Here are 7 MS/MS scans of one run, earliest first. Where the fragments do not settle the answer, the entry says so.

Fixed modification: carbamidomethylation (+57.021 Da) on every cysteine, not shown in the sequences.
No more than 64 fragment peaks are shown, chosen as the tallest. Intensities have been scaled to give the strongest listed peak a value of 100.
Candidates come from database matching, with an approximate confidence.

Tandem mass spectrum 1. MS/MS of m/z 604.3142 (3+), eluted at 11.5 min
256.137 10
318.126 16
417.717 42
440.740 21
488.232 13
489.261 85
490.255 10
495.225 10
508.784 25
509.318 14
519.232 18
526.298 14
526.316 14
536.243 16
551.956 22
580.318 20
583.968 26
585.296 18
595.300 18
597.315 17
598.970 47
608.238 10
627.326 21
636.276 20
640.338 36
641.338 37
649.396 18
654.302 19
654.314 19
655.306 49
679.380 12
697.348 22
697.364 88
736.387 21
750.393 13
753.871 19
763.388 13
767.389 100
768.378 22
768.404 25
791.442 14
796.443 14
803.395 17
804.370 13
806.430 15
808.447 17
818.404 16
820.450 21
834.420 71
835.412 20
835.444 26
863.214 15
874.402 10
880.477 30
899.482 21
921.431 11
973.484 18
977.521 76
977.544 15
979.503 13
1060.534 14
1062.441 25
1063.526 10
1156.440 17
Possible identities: {"SRPLAN(+0.98)GHPILNNNHR": "highly likely"}
Modifications: deamidation on N6 | Precursor error: -7.7 ppm | Bonds covered: 7 of 15 | From protein: Ceramide synthase 2 (CERS2, Q96G23)
Fragment ions: b8++ (417.72); y7++ (440.74); y8++ (489.26); b6 (640.34); y5 (654.30); b7 (697.36); b14++ (750.39); y6 (767.39); a8 (806.43); b8 (834.42); y7 (880.48); y8 (977.52)

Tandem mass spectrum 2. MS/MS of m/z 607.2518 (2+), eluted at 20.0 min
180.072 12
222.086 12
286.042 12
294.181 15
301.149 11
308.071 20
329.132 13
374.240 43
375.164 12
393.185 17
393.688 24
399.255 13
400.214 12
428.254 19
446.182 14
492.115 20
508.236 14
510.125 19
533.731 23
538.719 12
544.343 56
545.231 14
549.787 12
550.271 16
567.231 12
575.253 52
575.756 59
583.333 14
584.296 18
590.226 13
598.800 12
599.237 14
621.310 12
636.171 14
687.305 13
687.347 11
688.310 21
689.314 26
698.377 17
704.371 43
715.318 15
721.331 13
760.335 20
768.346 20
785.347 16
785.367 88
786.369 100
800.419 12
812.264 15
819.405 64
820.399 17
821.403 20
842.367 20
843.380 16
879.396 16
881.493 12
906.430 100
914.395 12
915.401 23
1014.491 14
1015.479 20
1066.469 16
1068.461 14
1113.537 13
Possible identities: {"M(+15.99)CSDCGLNLK": "almost certain"}
Modifications: oxidation on M1 | Precursor error: -3.8 ppm | Bonds covered: 6 of 9 | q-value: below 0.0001 | From protein: PDZ and LIM domain protein 4 (PDLIM4, P50479)
Fragment ions: b2 (308.07); y3 (374.24); b4-H2O (492.12); b4 (510.13); y9++ (533.73); y5 (544.34); p-CH4SO++ (575.25); p-CH4SO++ M+1 (575.76); y6-NH3 (687.35); y6 (704.37); y7 (819.41); y8 (906.43); y9 (1066.47)

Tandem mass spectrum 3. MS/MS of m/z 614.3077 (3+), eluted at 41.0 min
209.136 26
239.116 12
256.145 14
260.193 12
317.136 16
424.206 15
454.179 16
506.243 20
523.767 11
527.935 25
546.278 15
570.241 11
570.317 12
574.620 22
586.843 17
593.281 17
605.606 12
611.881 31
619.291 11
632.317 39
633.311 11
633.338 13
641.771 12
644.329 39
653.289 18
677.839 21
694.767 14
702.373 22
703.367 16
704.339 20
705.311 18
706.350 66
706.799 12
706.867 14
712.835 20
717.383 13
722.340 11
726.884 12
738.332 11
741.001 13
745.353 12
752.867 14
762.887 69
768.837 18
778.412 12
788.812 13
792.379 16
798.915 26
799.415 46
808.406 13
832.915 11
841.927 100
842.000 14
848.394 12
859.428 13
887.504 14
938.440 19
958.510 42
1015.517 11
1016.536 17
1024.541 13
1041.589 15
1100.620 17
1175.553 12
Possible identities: {"SASAIGCHVVNIGAEDLK": "highly likely"}
Modifications: only the fixed ones | Precursor error: -7.4 ppm | Bonds covered: 8 of 17 | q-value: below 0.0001 | From protein: Plastin-2 (LCP1, P13796)
Fragment ions: y2 (260.19); b4 (317.14); int GCHV (454.18); y6 (632.32); y12++ (677.84); y13++ (706.35); y14++ (762.89); y16-H2O++ (832.92); y16++ (841.93); y8 (859.43); y9 (958.51)

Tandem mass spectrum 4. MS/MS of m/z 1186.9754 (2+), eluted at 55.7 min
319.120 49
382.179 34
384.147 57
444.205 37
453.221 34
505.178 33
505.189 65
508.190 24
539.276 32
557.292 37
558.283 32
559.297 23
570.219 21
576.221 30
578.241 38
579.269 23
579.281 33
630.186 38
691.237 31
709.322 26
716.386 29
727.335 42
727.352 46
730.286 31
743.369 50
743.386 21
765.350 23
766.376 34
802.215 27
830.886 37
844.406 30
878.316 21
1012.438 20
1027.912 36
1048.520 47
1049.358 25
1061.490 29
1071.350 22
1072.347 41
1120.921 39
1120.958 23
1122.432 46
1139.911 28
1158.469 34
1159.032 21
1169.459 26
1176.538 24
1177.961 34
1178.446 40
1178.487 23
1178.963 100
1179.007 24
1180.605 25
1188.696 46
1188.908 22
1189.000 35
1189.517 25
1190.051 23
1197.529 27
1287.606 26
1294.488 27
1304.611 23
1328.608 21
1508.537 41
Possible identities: {"DNLTLWTSENQGDEGDAGEGEN + a sodium ion in place of a proton (+21.982 Da) (site open)": "about even"}
Fragment ions: y3 (319.12); b4 (444.21); y5 (505.19); b5-H2O (539.28); b5 (557.29); y6 (576.22); y7 (691.24); b6 (743.37); b7 (844.41); y11 (1071.35); p-H2O++ (1177.96); p-NH3++ (1178.45)

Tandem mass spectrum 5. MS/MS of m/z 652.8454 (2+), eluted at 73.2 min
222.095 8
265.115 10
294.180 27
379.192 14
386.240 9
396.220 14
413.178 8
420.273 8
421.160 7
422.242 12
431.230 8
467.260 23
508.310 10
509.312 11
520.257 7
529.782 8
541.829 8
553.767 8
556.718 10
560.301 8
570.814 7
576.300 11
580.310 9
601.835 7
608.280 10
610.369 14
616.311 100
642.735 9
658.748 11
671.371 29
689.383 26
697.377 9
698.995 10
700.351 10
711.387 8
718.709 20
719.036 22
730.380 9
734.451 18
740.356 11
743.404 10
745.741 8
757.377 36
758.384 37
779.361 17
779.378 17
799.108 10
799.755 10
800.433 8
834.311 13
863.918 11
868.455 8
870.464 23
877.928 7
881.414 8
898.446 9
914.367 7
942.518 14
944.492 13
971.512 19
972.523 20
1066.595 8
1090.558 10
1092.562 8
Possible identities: {"LTPITYPQGLAM": "highly likely"}
Modifications: none | Precursor error: -6.4 ppm | Bonds covered: 4 of 11 | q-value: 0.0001 | From protein: Ras-related C3 botulinum toxin substrate 1 (RAC1, P63000)
Fragment ions: b3-H2O (294.18); int PQGL (396.22); int PQGLA (467.26); b5-H2O (508.31); y6 (616.31); b6-H2O (671.37); b6 (689.38); y7 (779.38); b9 (971.51); b9 M+1 (972.52); b10-H2O (1066.60); y10 (1090.56)

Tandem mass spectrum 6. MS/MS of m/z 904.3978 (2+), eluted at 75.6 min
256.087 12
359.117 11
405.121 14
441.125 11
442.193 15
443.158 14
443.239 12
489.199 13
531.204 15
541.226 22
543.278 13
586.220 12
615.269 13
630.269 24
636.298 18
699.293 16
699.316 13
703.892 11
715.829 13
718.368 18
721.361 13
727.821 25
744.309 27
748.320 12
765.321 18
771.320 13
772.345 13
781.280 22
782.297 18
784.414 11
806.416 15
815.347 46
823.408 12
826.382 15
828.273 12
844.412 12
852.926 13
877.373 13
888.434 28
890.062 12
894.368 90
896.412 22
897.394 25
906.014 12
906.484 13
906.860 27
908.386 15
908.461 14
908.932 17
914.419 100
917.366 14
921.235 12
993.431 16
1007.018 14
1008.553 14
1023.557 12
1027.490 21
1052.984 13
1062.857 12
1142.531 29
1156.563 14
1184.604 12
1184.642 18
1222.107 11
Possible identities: {"AEGSDVANAVLDGADCIM": "highly likely"}
Modifications: only the fixed ones | Precursor error: +2.6 ppm | Bonds covered: 6 of 17 | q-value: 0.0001 | From protein: Pyruvate kinase PKM (PKM, P14618)
Fragment ions: int DGAD (359.12); b6-H2O (541.23); b7 (630.27); b8 (744.31); y7 (781.28); b9 (815.35); y8 (894.37); b10-H2O (896.41); b10-NH3 (897.39); b10 (914.42); y9 (993.43); b11 (1027.49); b12 (1142.53)

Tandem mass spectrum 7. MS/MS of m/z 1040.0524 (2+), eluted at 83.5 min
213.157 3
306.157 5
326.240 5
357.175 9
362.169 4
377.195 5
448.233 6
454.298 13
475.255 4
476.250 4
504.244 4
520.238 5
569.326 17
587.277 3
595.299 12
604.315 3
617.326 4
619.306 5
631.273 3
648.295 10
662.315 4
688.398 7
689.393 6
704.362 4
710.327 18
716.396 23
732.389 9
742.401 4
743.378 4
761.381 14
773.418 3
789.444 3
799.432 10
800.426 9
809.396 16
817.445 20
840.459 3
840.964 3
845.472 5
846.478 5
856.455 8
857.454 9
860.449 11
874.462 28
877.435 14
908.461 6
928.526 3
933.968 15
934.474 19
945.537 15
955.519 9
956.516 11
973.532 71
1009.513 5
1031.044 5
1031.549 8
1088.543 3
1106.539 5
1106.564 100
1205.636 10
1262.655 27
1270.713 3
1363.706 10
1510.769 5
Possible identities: unknown

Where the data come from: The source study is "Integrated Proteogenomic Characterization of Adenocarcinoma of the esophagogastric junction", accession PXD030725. The biological source of the sample is Homo sapiens. Experimental condition: material: esophagogastric junction tissue. Proteolytic enzyme: trypsin. The mass spectrometer used for acquisition was autoflex.